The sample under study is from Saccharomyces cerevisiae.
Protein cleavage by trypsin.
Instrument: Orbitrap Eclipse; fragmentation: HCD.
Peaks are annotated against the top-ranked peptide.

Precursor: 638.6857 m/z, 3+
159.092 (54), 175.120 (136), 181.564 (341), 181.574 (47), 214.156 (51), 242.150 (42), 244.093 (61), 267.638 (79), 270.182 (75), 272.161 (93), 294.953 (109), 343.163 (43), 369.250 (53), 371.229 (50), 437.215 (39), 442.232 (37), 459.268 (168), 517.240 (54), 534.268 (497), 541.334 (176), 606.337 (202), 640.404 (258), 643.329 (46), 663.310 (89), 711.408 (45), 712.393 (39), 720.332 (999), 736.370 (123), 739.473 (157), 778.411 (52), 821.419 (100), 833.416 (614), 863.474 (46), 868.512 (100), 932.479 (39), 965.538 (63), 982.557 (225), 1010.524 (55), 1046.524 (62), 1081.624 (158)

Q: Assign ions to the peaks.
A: 175.12 (y1); 244.09 (int(EN)); 267.64 (y4²⁺); 270.18 (int(VK[Acetyl])); 272.16 (b3); 343.16 (int(VEN)); 369.25 (int(VK[Acetyl]V)); 371.23 (b4); 437.22 (y3); 442.23 (int(VVEN)); 517.24 (y4-NH3); 534.27 (y4); 541.33 (b5); 640.40 (b6); 663.31 (y5); 720.33 (y6); 739.47 (b7); 833.42 (y7); 868.51 (b8); 932.48 (y8); 965.54 (b9-NH3); 982.56 (b9); 1046.52 (y9); 1081.62 (b10)

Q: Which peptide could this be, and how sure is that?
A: TGLVK[Acetyl]VVENVLGEPFDR (confidence 99%)

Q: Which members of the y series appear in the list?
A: y1, y3, y4, y5, y6, y7, y8 and y9.